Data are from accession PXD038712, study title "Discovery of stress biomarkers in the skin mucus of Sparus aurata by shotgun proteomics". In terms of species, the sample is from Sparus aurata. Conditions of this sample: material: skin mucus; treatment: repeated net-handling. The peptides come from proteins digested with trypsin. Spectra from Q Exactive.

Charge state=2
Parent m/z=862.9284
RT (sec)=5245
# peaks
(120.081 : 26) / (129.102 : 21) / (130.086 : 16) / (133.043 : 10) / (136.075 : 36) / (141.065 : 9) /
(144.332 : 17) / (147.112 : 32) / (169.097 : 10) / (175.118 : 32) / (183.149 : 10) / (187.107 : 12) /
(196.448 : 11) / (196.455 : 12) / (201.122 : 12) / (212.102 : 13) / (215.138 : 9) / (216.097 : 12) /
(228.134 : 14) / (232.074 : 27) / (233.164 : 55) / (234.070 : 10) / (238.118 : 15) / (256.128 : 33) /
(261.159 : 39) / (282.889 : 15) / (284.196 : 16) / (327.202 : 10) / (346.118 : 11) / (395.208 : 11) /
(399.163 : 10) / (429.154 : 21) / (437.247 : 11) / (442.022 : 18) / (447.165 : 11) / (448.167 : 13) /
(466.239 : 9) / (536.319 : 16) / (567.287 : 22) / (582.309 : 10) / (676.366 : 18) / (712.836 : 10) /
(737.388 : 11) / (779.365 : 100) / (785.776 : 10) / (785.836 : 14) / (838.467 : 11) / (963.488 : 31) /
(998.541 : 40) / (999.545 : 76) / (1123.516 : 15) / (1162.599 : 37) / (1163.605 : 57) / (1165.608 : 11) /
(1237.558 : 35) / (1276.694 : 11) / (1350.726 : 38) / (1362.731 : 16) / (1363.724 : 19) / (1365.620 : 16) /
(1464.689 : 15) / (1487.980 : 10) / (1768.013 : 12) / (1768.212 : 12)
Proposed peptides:
1. FIVQNC(cam)ALPDTYQR	near certain
Modifications: carbamidomethylation on C6 | Formula: C76H117N21O23S | Backbone bonds with an ion: 9 of 13 | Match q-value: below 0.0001 | Source protein: Maestro heat-like repeat family member 1 (mroh1, A0A671WT89) | Location: 434-447 | Species: Sparus aurata | Measured neutral mass: 1723.842 Da
Ion assignments: 175.118 (y_1), 466.239 (y_3), 567.287 (y_4), 779.365 (y_6), 963.488 (y_8), 1123.516 (y_9), 1237.558 (y_10), 1365.620 (y_11), 1464.689 (y_12), 261.159 (b_2), 233.164 (a_2), 346.118 (int. NC(cam)A), 120.081 (imm. F), 133.043 (imm. C(cam)), 136.075 (imm. Y)